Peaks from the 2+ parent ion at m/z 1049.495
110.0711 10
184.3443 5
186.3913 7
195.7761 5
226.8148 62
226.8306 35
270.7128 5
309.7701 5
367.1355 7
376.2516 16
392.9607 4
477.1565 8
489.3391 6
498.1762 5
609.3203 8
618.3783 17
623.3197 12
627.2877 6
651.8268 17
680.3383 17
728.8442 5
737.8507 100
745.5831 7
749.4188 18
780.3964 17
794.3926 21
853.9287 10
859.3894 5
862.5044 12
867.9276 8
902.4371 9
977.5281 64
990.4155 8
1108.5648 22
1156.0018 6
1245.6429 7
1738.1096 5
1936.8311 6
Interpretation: (tmtpro)-ALEMIDMHGGDLFSEE
Certainty: confident
Alternative assignments: none
Molecular formula: C84[13C]7H141N19[15N]2O31S2; Share of listed intensity explained: 64%; Backbone bonds with an ion: 13 of 15
Peaks accounted for:
737.8507: b11^2
977.5281: b6
1108.5648: b7
794.3926: b12^2
749.4188: b4
651.8268: b9^2
680.3383: b10^2
618.3783: b3
376.2516: b1
623.3197: b8^2
862.5044: b5
110.0711: immonium H
902.4371: b14-18^2
990.4155: y9
867.9276: b13^2
367.1355: internal-HGGD
1245.6429: b8
489.3391: b2
728.8442: b11-18^2

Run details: Digestion of the proteins employed trypsin. Instrument | Orbitrap Fusion Lumos.